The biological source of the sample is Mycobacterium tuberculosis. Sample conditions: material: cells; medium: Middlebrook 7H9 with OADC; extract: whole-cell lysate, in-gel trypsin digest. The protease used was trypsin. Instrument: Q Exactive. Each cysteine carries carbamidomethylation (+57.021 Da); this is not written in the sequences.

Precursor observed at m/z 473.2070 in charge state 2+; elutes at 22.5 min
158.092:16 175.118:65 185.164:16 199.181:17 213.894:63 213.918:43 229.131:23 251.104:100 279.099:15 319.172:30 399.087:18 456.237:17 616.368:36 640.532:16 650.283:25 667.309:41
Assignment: DYNSFGSR
Conf.: 90%
Mods: none | Elemental formula: C40H56N12O15 | Monoisotopic mass: 944.3988 Da | Explained intensity: 54% | Cleavages seen: 3 of 7 | Neutral mass: 944.399 Da
Identified fragments: y1+ at 175.12 | y3+ at 319.17 | y6+ at 667.31 | b2+ at 279.10 | y1-NH3+ at 158.09 | y6-NH3+ at 650.28 | a2+ at 251.10